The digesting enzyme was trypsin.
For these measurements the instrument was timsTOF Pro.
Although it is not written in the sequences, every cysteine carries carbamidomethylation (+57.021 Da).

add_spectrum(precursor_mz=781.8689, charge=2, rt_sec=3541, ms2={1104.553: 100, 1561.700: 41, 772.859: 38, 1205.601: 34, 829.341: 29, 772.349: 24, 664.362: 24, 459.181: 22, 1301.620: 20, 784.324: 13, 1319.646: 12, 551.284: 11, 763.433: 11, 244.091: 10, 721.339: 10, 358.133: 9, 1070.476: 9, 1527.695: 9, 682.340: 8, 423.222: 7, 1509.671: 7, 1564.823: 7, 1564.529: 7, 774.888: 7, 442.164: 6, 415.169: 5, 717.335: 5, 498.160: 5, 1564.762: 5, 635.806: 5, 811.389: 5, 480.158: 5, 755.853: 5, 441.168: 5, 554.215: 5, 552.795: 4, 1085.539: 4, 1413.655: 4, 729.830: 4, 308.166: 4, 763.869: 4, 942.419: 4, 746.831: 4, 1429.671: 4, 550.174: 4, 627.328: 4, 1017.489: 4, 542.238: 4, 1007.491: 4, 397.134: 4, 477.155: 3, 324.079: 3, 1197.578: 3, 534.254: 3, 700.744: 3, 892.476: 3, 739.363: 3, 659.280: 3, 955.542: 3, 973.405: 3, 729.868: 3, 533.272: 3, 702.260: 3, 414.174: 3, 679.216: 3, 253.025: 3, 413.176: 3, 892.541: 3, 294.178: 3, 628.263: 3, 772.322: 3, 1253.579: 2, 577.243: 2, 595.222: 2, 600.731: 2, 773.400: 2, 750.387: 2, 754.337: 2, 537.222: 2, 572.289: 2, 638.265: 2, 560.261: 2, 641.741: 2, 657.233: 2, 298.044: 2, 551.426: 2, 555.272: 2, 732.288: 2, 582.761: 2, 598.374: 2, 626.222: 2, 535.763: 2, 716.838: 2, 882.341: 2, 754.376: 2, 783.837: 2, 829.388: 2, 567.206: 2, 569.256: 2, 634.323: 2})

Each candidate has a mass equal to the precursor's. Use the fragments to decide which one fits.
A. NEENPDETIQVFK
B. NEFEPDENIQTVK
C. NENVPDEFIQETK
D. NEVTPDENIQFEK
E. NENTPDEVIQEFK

Answer: E
Matched b and y ions: 3 for A, 3 for B, 4 for C, 6 for D and 13 for E.

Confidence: confident, 99%
Fragment matches: 294.18 y2, 423.22 y3, 551.28 y4, 664.36 y5, 763.43 y6, 892.48 y7, 1007.49 y8, 1104.55 y9, 1205.60 y10, 1319.65 y11, 244.09 b2, 358.13 b3, 459.18 b4, 533.27 y4-H2O, 534.25 y4-NH3, 1301.62 y11-H2O, 441.17 b4-H2O, 882.34 b8-NH3, 772.86 p-H2O++, 682.34 internal PDEVIQ